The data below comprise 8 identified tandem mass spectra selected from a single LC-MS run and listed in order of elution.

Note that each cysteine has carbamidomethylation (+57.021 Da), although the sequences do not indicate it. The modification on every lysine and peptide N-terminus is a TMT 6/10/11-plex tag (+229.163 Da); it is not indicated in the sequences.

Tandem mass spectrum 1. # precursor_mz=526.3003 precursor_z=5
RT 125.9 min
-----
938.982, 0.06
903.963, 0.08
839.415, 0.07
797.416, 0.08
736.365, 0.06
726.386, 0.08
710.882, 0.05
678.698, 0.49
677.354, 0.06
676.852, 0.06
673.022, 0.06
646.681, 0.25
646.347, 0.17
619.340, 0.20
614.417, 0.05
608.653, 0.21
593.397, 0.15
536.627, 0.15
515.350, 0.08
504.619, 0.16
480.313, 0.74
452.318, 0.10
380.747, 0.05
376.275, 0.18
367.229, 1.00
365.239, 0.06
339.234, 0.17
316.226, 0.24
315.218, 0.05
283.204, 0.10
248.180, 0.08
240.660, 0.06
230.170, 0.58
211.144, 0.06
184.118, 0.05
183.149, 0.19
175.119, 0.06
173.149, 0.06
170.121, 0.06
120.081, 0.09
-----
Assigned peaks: y1 +K (376.275); y3 2+ +VR (316.226); y4 2+ +E (380.747); y8 2+ (619.340); y9 2+ +D (676.852); y10 2+ +V (726.386); y11 3+ +R (536.627); y13 3+ +TD (608.653); y14 3+ +L (646.347); y15 3+ +P (678.698); b1 +H (367.229); b1 2+ (184.118); b2 +L (480.313); b2 2+ (240.660); b3 +L (593.397); y2-NH3 (515.350); y3-NH3 (614.417); y13-NH3 2+ (903.963); a1 (339.234); a2 (452.318); internal LP-CO (183.149); internal LP (211.144); immonium F (120.081); tag ion (230.170); y14 3+ isotope (646.681); y9 2+ isotope (677.354)
Candidates:
#1 HLLPLTDRVDSFNEEVRK isolated at M+1 | 99%
Modified residues: only the fixed ones; Formula: C111[13C]8H194N30[15N]2O34; Matched intensity: 85%; Cleavages seen: 12 of 17; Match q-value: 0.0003; Residues whose order the peaks leave open: T6-D7, S11-E14, V16-R17

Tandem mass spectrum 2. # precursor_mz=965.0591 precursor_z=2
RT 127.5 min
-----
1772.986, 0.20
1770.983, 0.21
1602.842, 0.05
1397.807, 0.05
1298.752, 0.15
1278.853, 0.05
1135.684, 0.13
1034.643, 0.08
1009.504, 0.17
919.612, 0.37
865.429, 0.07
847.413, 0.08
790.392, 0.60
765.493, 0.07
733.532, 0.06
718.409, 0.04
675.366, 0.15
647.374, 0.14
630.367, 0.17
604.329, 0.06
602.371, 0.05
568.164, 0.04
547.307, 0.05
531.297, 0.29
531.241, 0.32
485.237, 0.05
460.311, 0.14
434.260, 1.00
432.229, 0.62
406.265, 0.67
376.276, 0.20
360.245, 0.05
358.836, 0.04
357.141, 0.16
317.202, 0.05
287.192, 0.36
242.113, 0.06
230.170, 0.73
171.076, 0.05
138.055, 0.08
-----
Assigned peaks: y1 +K (376.276); y2 +K (733.532); y3 +W (919.612); y4 +D (1034.643); y5 +T (1135.684); y6 +Y (1298.752); y7 +V (1397.807); b1 +S (317.202); b2 +D (432.229); b3 +V (531.297); b4 +V (630.367); b7 +YTD (1009.504); a4 (602.371); tag ion (230.170)
Candidates:
#1 SDVVYTDWKK isolated at M+1 | 99%
Modified residues: only the fixed ones; Formula: C81[13C]12H145N16[15N]3O24; Matched intensity: 39%; Cleavages seen: 9 of 9; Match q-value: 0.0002; Residues whose order the peaks leave open: none

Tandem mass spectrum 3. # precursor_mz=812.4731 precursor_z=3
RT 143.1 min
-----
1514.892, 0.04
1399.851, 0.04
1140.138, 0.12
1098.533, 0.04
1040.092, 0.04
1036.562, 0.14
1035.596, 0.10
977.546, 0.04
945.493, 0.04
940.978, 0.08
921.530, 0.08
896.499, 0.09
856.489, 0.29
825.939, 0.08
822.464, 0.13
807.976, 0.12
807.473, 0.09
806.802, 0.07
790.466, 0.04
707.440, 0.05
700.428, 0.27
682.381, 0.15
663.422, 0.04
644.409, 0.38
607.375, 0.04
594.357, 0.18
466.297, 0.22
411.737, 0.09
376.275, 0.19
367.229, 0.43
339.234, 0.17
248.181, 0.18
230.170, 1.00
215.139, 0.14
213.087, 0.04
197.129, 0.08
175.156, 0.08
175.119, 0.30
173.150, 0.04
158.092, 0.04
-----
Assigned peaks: y1 +R (175.119); y6 (644.409); y8 +PD (856.489); y9 2+ +K (607.375); y11 +VS (1399.851); y11 2+ (700.428); y13 2+ +VD (807.473); b1 +H (367.229); b2 +V (466.297); b3 +Q (594.357); b4 +I (707.440); b5 +D (822.464); b5 2+ (411.737); b6 +V (921.530); b7 +D (1036.562); b10 2+ +VSK (790.466); b12 2+ +PD (896.499); y1-NH3 (158.092); a1 (339.234); precursor-NH3 3+ (806.802); internal LT-H2O (197.129); internal PD (213.087); internal LT (215.139); tag ion (230.170); y13 2+ isotope (807.976)
Candidates:
#1 HVQIDVDVSKPDLTAALR | 99%
Modified residues: only the fixed ones; Formula: C102[13C]8H185N27[15N]2O32; Matched intensity: 78%; Cleavages seen: 11 of 17; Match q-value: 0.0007; Peptide ends: one end was not made by the enzyme; Residues whose order the peaks leave open: V8-S9, P11-D12, L13-L17

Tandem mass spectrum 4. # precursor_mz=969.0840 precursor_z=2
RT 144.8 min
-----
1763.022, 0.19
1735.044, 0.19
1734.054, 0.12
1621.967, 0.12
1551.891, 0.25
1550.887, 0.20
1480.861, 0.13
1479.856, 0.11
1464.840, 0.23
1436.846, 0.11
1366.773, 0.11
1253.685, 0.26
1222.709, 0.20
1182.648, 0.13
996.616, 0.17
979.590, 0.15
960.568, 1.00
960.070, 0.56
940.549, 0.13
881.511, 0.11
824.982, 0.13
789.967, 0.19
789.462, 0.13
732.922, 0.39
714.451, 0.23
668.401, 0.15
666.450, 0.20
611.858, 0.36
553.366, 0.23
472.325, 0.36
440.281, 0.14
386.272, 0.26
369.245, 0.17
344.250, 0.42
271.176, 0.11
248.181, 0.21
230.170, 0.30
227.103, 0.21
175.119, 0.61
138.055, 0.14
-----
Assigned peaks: y1 +R (175.119); y4 +LAL (472.325); y6 +IE (714.451); y8 +PE (940.549); y12 (1182.648); y13 +A (1253.685); y14 +I (1366.773); y15 +L (1479.856); y16 +A (1550.887); b1 +R (386.272); b9 (996.616); b11 +PE (1222.709); b11 2+ (611.858); b12 2+ +I (668.401); b13 +E (1464.840); b13 2+ (732.922); b14 2+ +L (789.462); b15 2+ +A (824.982); y2-NH3 (271.176); b2-NH3 (440.281); b3-NH3 (553.366); b4-NH3 (666.450); b9-NH3 (979.590); a13 (1436.846); precursor-NH3 2+ (960.070); internal PE (227.103); tag ion (230.170); b14 2+ isotope (789.967); precursor-NH3 2+ isotope (960.568); y15 isotope (1480.861); y16 isotope (1551.891)
Candidates:
#1 RALIAGGGAPEIELALR isolated at M+1 | 99%
Modified residues: only the fixed ones; Formula: C83[13C]4H151N24[15N]O24; Matched intensity: 82%; Cleavages seen: 12 of 16; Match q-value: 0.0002; Residues whose order the peaks leave open: G6-A9, P10-E11

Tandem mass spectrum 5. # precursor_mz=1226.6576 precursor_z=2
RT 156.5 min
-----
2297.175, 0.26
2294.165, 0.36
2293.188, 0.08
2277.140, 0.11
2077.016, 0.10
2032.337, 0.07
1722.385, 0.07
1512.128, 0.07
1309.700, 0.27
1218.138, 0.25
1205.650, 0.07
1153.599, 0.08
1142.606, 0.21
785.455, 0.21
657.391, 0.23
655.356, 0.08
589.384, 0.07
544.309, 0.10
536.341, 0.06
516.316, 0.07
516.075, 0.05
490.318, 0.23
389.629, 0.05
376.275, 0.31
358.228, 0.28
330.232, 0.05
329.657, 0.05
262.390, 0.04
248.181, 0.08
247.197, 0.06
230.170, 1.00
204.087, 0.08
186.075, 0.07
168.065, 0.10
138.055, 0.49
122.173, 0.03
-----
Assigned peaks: y1 +K (376.275); y2 +N (490.318); y3 +V (589.384); y8 (1153.599); y9 +R (1309.700); y9 2+ (655.356); b1 +Q (358.228); b2 +W (544.309); b3 +L (657.391); b4 +Q (785.455); b7 +EID (1142.606); a1 (330.232); a2 (516.316); tag ion (230.170)
Candidates:
#1 QWLQEIDRYASENVNK isolated at M+1 | 99%
Modified residues: only the fixed ones; Formula: C103[13C]8H173N27[15N]2O33; Matched intensity: 55%; Cleavages seen: 9 of 15; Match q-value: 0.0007; Residues whose order the peaks leave open: E5-D7, Y9-N13

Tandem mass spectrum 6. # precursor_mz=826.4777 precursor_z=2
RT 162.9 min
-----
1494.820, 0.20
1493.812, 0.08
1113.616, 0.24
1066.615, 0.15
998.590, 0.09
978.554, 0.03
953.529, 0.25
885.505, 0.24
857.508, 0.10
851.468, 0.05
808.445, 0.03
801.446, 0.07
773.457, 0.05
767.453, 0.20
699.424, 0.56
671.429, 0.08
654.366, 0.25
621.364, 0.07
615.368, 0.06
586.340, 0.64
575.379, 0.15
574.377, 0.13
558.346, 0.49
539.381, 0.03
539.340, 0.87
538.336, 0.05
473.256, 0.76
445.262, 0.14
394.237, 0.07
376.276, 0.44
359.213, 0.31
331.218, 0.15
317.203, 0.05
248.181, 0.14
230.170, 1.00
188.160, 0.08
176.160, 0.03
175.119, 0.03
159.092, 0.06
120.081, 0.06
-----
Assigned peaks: y1 +K (376.276); y2 +Y (539.340); y3 +D (654.366); y4 +L (767.453); y5 +W (953.529); y6 +L (1066.615); b1 +E (359.213); b2 +N (473.256); b3 +I (586.340); b4 +L (699.424); b5 +W (885.505); b6 +L (998.590); b7 +D (1113.616); a1 (331.218); a2 (445.262); a3 (558.346); a4 (671.429); a5 (857.508); immonium W (159.092); tag ion (230.170)
Candidates:
#1 ENILWLDYK | 99%
Modified residues: only the fixed ones; Formula: C73[13C]8H124N14[15N]2O20; Matched intensity: 83%; Cleavages seen: 8 of 8; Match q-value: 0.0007; Peptide ends: one end was not made by the enzyme; Residues whose order the peaks leave open: none

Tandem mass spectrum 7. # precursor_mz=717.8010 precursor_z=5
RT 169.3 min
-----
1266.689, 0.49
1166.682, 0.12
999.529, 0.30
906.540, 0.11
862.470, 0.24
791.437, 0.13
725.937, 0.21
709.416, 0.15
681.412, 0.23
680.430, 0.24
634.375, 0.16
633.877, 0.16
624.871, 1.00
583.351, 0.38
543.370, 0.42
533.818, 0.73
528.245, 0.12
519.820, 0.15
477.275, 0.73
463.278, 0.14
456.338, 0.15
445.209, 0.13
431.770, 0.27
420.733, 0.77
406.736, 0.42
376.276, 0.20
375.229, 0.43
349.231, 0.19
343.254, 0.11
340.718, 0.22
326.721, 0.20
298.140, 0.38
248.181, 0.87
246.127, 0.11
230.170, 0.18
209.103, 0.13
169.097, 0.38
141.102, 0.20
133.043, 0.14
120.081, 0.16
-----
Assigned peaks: y1 +K (376.276); b1 +L (343.254); b2 +L (456.338); b3 +S (543.370); b4 +H (680.430); b4 2+ (340.718); b5 2+ +C (420.733); b6 2+ +L (477.275); b7 2+ +L (533.818); b8 2+ +V (583.351); b9 2+ +T (633.877); b11 2+ +LA (725.937); b9-H2O 2+ (624.871); b10-H2O 2+ (681.412); internal PA-CO (141.102); internal PA (169.097); internal AH (209.103); immonium F (120.081); immonium C(cam) (133.043); tag ion (230.170); b9 2+ isotope (634.375)
Candidates:
#1 LLSHCLLVTLAARFPADFTAEAHAAWDK isolated at M+2 | 90%
Modified residues: only the fixed ones; Formula: C159[13C]8H258N40[15N]2O43S; Matched intensity: 58%; Cleavages seen: 11 of 27; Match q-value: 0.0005; Residues whose order the peaks leave open: L10-A11, A12-D27

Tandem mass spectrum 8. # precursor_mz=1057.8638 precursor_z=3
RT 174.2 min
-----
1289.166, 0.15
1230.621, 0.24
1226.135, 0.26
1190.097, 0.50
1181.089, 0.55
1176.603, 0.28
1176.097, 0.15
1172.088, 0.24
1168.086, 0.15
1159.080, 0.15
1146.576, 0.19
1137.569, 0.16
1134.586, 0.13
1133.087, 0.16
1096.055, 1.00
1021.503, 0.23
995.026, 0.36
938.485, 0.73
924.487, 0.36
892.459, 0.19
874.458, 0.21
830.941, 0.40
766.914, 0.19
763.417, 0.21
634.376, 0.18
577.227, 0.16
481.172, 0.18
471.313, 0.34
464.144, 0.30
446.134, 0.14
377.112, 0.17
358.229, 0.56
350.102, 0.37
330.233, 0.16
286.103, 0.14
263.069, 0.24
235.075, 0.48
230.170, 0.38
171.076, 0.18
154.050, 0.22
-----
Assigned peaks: b1 +Q (358.229); b2 +L (471.313); b3 +Y (634.376); b4 +E (763.417); b5 +E (892.459); b6 +E (1021.503); b7 +I (1134.586); b10 2+ +REL (766.914); b11 2+ +Q (830.941); b12 2+ +S (874.458); b13 2+ +Q (938.485); b14 2+ +I (995.026); b16 2+ +SD (1096.055); b17 2+ +T (1146.576); b18 2+ +S (1190.097); b20 2+ +VV (1289.166); y3-H2O (377.112); y4-H2O (464.144); y5-H2O (577.227); b17-H2O 2+ (1137.569); b18-H2O 2+ (1181.089); b19-H2O 2+ (1230.621); a1 (330.233); internal SM[Oxidation] (235.075); internal M[Oxidation]D (263.069); internal SM[Oxidation]D (350.102); tag ion (230.170)
Candidates:
#1 QLYEEEIRELQSQISDTSVVLSM[Oxidation]DN | 90%
Modified residues: oxidation on M23; Formula: C131[13C]4H220N33[15N]O51S; Matched intensity: 77%; Cleavages seen: 16 of 24; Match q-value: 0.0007; Peptide ends: one end was not made by the enzyme; Residues whose order the peaks leave open: R8-L10, S15-D16, L21-N25

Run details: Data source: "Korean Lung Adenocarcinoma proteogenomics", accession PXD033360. Organism(s): Homo sapiens. The proteins had been digested by trypsin. Acquisition: HCD on Q Exactive.